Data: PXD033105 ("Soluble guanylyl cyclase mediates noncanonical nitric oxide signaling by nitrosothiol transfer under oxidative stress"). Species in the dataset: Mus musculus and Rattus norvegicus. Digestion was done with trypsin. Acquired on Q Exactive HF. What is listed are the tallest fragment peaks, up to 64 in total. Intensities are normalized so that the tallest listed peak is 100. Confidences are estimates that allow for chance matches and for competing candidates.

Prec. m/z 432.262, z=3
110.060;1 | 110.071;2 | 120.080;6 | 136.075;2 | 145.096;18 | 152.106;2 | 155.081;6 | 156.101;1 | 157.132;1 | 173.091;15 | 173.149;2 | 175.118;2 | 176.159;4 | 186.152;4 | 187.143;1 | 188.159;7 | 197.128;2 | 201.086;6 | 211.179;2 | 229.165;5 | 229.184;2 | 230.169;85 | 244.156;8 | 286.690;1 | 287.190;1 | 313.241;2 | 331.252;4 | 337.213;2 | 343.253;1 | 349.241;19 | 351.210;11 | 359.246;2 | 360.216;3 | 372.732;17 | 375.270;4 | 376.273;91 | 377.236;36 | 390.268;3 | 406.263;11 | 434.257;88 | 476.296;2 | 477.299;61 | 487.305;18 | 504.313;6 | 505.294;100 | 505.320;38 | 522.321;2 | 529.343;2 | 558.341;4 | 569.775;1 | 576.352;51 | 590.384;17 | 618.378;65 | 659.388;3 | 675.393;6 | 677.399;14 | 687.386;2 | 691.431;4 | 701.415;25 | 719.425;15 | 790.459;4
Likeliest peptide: [TMT6plex]-FGALTAEK[TMT6plex]
Estimated probability: 99%
Modified residues: a TMT 6/10/11-plex tag on the N-terminus and a TMT 6/10/11-plex tag on K8 | Calculated mass: 1293.7698 Da | Explained intensity: 88% | Bond coverage: 7 of 7 | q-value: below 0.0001 | Residues whose order the peaks leave open: none
Identified fragments:
- y1, 376.273
- y2, 505.320
- y3, 576.352
- y4, 677.399
- b1, 377.236
- b2, 434.257
- b3, 505.294
- b4, 618.378
- b5, 719.425
- b6, 790.459
- y1-NH3, 359.246
- y2-H2O, 487.305
- y2-H2O^2+, 244.156
- y3-H2O, 558.341
- y4-H2O, 659.388
- b5-H2O, 701.415
- a1, 349.241
- a2, 406.263
- a3, 477.299
- a4, 590.384
- a5, 691.431
- int TA-CO, 145.096
- int TA-H2O, 155.081
- int TA, 173.091
- int AE, 201.086
- imm F, 120.080
- cleaved tag, 230.169